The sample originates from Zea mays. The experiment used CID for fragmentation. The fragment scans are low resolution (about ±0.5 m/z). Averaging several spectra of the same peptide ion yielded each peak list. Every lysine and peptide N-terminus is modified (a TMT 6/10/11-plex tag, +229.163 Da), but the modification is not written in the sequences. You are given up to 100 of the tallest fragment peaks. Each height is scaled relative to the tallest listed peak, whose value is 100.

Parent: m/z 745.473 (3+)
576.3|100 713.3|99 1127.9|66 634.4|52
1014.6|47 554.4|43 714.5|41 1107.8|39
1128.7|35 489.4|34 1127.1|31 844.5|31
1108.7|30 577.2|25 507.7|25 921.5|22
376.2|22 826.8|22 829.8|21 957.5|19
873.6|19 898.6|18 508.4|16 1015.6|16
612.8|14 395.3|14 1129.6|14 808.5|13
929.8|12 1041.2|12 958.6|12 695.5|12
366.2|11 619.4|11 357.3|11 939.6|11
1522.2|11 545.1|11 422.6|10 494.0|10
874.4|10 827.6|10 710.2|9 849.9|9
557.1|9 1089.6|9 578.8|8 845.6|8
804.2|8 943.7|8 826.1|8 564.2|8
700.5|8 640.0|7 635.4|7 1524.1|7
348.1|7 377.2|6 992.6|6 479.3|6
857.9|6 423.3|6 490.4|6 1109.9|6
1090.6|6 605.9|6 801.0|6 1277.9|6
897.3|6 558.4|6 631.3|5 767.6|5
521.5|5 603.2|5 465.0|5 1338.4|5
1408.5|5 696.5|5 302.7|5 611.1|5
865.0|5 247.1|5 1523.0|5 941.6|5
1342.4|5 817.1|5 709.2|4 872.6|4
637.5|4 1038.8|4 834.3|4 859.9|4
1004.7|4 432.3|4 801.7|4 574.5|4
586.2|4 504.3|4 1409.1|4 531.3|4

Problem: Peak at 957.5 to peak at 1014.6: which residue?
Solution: The peaks are 57.1 apart, matching glycine (G) with residue mass 57.0.

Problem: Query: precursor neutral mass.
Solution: 2233.397 Da; that is (m/z − 1.00728) times 3.

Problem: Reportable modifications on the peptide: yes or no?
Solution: Negative.

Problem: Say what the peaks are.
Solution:
ion	m/z
y1	376.2
y2	489.4
y3	576.3
y4	713.3
y4^2	357.3
y5	826.8
y8	1107.8
y8^2	554.4
y9^2	611.1
y10	1277.9
y13^2	801.0
b2	521.5
b3	634.4
b4^2	366.2
b5	844.5
b6	957.5
b7	1014.6
b8	1127.9
b9^2	612.8
b14^2	873.6
y3-H2O	558.4
y5-H2O	808.5
y7-H2O	992.6
b2-NH3	504.3
b15-H2O^2 or b15-NH3^2	921.5
y1 iso1	377.2
y2 iso1	490.4
y3 iso1	577.2
b3 iso1	635.4
y4 iso1	714.5
y5 iso1	827.6
b5 iso1	845.6
b6 iso1	958.6
b7 iso1	1015.6
y8 iso1	1108.7

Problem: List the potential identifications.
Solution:
- QYLPLLGLPIALHSLK (prob. 99%)

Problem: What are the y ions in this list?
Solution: y1, y2, y3, y4, y5, y8, y9, y10 and y13.

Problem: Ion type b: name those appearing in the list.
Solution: b2, b3, b4, b5, b6, b7, b8, b9 and b14.

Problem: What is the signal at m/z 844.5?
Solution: The peak at m/z 844.5 is assigned to b5, which represents the first 5 residues (QYLPL), charge 1+.